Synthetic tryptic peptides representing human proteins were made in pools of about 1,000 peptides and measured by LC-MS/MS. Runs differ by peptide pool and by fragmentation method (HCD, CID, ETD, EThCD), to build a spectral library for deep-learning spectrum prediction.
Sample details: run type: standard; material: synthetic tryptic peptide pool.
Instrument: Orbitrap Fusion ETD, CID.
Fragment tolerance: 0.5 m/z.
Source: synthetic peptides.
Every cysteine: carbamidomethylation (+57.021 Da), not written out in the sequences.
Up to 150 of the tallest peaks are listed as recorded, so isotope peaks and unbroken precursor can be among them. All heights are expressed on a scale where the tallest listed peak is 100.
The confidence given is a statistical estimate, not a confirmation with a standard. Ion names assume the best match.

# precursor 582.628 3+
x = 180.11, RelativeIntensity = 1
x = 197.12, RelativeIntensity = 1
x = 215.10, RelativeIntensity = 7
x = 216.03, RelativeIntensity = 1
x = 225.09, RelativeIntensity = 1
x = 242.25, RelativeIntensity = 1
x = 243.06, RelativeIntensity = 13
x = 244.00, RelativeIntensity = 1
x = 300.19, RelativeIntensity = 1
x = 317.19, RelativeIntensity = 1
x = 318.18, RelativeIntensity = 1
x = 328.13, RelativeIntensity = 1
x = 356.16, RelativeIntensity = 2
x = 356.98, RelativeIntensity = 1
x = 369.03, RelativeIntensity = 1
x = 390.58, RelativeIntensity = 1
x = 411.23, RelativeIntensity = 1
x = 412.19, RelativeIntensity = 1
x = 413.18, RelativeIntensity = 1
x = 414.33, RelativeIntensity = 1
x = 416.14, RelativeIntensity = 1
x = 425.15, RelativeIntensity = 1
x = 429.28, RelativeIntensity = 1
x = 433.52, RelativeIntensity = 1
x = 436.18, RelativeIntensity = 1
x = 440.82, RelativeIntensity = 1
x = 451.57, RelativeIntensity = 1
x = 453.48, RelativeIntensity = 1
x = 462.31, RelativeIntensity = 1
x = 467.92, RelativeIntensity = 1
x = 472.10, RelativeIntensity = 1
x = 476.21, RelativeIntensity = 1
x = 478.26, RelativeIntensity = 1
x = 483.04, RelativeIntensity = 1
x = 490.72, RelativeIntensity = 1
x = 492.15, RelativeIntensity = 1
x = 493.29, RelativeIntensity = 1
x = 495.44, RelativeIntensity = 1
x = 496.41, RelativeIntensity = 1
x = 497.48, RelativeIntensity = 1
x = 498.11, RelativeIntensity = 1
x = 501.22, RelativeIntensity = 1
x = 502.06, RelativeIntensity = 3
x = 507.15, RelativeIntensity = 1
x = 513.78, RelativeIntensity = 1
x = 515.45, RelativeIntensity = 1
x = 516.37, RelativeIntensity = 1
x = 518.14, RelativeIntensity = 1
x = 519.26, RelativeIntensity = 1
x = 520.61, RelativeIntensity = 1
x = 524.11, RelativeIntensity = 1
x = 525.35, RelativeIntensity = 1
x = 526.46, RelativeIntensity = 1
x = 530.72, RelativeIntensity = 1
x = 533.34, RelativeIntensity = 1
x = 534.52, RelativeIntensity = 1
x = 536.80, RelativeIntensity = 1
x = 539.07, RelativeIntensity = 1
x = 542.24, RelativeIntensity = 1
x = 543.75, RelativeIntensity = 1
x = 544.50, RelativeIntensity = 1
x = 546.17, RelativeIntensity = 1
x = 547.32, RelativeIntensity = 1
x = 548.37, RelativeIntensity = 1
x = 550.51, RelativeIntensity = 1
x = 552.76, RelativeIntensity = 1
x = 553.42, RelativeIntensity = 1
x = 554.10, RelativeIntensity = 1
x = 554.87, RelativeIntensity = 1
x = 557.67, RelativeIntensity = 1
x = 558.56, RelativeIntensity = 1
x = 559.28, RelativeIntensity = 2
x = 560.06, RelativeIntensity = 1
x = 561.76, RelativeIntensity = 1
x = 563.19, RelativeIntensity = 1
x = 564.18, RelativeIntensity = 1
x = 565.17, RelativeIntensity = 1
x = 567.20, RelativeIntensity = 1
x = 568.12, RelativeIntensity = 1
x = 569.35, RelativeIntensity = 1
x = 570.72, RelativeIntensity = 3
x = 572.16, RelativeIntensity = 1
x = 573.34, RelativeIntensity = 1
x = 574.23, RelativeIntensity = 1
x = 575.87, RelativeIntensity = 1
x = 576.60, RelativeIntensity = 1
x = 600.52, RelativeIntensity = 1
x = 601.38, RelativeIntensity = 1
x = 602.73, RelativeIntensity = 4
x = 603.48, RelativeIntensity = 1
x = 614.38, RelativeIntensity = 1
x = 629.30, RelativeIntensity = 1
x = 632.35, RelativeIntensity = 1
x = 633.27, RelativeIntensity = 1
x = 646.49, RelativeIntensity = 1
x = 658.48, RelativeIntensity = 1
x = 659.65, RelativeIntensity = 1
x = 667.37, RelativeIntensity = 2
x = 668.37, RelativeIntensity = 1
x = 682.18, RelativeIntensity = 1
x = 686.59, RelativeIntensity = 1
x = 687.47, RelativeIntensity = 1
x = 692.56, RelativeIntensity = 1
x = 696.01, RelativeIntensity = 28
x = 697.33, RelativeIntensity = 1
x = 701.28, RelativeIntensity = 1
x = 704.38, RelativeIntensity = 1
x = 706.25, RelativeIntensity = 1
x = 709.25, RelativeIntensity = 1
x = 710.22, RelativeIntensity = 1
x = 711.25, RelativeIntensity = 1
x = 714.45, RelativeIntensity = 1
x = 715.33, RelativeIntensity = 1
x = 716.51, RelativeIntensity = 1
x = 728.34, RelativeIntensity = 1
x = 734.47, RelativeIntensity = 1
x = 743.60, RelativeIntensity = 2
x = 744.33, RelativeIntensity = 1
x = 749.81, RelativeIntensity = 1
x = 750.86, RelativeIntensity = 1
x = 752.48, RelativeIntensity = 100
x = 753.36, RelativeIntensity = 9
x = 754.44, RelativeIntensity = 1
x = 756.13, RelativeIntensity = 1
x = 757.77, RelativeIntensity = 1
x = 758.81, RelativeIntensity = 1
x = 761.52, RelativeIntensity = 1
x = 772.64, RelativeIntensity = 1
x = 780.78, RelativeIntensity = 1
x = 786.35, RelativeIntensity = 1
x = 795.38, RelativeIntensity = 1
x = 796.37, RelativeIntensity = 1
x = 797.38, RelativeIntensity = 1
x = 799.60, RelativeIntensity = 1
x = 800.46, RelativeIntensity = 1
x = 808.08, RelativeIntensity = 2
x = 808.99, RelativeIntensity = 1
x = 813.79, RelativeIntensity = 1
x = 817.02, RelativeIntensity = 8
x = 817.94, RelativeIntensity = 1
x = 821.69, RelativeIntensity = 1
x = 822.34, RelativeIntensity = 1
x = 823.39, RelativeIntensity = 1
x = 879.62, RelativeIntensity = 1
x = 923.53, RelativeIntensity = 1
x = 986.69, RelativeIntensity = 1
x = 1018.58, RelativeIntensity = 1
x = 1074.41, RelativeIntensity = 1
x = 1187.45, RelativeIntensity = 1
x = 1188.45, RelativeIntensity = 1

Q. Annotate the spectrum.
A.
- 215.10: a2
- 243.06: b2
- 356.16: b3
- 356.98: b3 13C
- 502.06: y14(3+)
- 602.73: y11(2+)
- 667.37: y12(2+)
- 696.01: y13(2+)
- 752.48: y14(2+)
- 808.08: y15-18(2+)
- 817.02: y15(2+)

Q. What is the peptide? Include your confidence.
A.
1. LELGESGHQYLSDGLK	99%

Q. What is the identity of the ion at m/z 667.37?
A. The peak at m/z 667.37 is assigned to y12(2+), which represents the last 12 residues (ESGHQYLSDGLK), charge 2+.

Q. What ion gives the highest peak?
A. The peak at m/z 752.48 belongs to y14(2+), i.e. the last 14 residues (LGESGHQYLSDGLK), charge 2+.

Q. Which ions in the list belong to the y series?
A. y11, y12, y13, y14 and y15.

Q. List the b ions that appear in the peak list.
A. b2 and b3.